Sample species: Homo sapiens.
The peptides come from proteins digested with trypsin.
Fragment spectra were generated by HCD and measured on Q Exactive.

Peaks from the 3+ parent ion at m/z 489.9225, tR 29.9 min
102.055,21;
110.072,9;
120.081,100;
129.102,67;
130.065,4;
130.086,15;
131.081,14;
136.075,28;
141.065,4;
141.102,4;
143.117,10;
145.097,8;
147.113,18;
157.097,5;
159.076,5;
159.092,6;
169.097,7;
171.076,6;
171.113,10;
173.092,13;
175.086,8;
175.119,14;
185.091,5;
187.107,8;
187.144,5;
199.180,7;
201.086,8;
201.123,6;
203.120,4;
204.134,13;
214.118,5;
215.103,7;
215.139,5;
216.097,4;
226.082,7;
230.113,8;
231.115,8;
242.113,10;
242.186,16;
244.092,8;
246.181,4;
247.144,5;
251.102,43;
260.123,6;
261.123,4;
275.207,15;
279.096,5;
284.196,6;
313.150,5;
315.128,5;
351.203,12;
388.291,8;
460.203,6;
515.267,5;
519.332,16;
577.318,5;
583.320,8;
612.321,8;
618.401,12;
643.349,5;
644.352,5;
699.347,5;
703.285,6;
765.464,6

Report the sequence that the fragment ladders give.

The uncharged mass of the precursor at m/z 489.9225 (3+) is 1466.746 Da.

With water plus a proton (19.018) as the starting point, the y ladder from the C-terminus reads:
y1 147.113: +128.095 = K
y2 275.207: +128.094 = K
y3 388.291: +113.084 = L/I
y4 519.332: +131.041 = M
y5 618.401: +99.069 = V
y6 765.464: +147.063 = F
From the final y ion to the whole peptide (MH+): 702.29 = a stretch that the mass alone does not identify

b series, read from the N-terminus, beginning at a proton (1.007):
b1 159.076: +158.069 = T with the terminal +57.02
b2 260.123: +101.047 = T
b4 460.203: +200.080 = possibly A + E
b6 703.285: +243.082 = possibly D + Q, or E + N, or G + W

That gives (cam)-TT[200.080][243.082]FVMLKK; these steps do not settle the rest. L = Leu or Ile.

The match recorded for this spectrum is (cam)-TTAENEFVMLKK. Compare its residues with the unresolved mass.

AE weighs 200.080, for the gap of 200.080.
NE weighs 243.086, for the gap of 243.082.
Total: 1466.744 Da calculated, 1466.746 Da from the precursor.

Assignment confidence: highly likely
Interpreted peaks:
102.055: E immonium
120.081: F immonium
129.102: y1-H2O
130.086: y1-NH3
131.081: a1
147.113: y1
159.076: b1
242.113: b2-H2O
260.123: b2
275.207: y2
313.150: b3-H2O
315.128: AEN internal
388.291: y3
460.203: b4
519.332: y4
618.401: y5
703.285: b6
765.464: y6